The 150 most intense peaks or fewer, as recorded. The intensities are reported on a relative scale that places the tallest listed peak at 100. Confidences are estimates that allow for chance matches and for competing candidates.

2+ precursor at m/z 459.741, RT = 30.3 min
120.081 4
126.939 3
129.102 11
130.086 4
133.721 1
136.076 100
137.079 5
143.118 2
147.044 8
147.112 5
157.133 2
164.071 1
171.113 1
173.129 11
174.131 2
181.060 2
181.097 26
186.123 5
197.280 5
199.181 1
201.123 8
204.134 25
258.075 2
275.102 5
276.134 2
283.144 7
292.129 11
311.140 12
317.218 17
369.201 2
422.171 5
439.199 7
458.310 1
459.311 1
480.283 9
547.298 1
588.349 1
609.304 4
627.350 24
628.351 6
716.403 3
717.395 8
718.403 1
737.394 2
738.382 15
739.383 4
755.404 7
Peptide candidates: {"YQFYIGK": "confident, 99%"}
Modifications: none; Molecular formula: C46H63N9O11; Theoretical neutral mass: 917.4647 Da; Cleavages seen: 6 of 6; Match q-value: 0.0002; Measured neutral mass: 917.467 Da; Order taken from the database: none
Identified fragments:
136.076 → imm. Y
204.134 → y2+
627.350 → y5+
317.218 → y3+
738.382 → y6-NH3+
311.140 → FY internal
129.102 → y1-H2O+
292.129 → b2+
480.283 → y4+
755.404 → y6+
283.144 → FY-CO internal
439.199 → b3+
628.351 → y5+ iso1
137.079 → imm. Y iso1
147.112 → y1+
186.123 → y2-H2O+
275.102 → b2-NH3+
422.171 → b3-NH3+
739.383 → y6-NH3+ iso1
120.081 → imm. F
130.086 → y1-NH3+
276.134 → QF internal
143.118 → IG-CO internal
171.113 → IG internal

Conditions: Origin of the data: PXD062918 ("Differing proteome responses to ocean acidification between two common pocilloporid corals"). This one is from Stylophora pistillata. Conditions of this sample: material: whole body tissue; treatment: seawater pCO2 ~940 ppm; time: 62 days; medium: seawater at 28 C; method: Q Exactive HF, label-free. Peptides were produced with trypsin as the protease. The fragments were produced by HCD.